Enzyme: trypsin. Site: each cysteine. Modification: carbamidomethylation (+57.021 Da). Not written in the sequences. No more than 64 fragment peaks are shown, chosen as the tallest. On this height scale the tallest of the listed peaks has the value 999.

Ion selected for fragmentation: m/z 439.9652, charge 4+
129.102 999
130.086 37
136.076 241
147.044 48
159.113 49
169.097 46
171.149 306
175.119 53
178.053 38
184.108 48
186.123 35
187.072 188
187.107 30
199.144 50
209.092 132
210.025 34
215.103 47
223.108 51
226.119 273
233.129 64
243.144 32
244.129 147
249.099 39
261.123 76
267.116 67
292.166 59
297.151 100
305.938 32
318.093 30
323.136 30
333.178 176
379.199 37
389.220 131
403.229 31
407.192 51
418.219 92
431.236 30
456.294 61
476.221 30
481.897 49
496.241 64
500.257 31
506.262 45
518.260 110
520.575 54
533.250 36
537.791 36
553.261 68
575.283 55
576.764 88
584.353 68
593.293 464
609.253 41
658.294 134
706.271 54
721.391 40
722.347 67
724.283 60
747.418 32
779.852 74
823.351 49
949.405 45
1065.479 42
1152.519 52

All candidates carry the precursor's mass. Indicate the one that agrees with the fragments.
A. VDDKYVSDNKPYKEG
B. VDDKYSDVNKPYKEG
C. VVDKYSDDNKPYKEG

C
A count of matched b and y ions gives 9 for A, 10 for B and 17 for C.

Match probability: 99%
Fragment matches: 136.076 (imm(Y)), 171.149 (a2), 187.072 (y2-H2O), 187.107 (internal-VD-CO), 199.144 (b2), 215.103 (internal-VD), 233.129 (internal-PY-CO), 243.144 (internal-NK), 244.129 (internal-DK), 261.123 (internal-PY), 292.166 (internal-KY), 297.151 (y5^2), 318.093 (internal-SDD), 333.178 (y3), 379.199 (internal-KYS), 389.220 (internal-KPY), 407.192 (internal-DKY), 418.219 (y7^2), 481.897 (y12^3), 496.241 (y4), 506.262 (internal-VDKY), 518.260 (b13^3), 533.250 (y9^2), 553.261 (y14^3), 575.283 (y5-H2O), 576.764 (y10^2), 593.293 (y5), 658.294 (y11^2), 721.391 (y6), 722.347 (y12^2), 779.852 (y13^2), 1065.479 (y9), 1152.519 (y10)